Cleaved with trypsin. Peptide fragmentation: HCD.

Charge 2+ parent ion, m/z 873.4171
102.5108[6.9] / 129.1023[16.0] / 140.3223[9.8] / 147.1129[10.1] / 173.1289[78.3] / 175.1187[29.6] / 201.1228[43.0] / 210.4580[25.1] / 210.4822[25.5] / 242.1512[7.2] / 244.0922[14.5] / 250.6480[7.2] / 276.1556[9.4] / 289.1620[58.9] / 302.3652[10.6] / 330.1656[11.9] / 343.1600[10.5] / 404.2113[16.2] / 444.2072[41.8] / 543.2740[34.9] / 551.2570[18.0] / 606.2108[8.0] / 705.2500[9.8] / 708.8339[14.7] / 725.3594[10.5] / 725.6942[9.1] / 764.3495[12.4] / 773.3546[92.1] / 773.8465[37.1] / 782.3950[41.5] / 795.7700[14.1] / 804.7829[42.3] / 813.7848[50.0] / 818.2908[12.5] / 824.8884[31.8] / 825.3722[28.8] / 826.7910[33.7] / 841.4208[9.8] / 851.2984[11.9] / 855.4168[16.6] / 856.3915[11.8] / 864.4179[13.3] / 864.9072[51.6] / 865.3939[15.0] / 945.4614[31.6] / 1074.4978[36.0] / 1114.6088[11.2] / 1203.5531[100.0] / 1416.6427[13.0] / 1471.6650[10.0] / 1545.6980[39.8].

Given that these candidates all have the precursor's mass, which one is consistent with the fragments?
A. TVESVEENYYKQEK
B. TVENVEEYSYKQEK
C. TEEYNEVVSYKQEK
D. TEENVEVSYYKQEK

TVENVEEYSYKQEK, choice B.

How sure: 99%
Ions assigned:
129.1023,y1-18
147.1129,y1
173.1289,a2
201.1228,b2
244.0922,internal-EN
276.1556,y2
330.1656,b3
343.1600,internal-VEN
404.2113,y3
444.2072,b4
543.2740,b5
708.8339,y11^2
764.3495,y12-18^2
773.3546,y12^2
782.3950,y6
864.4179,parent-18^2
864.9072,parent-17^2
945.4614,y7
1074.4978,y8
1203.5531,y9
1416.6427,y11
1545.6980,y12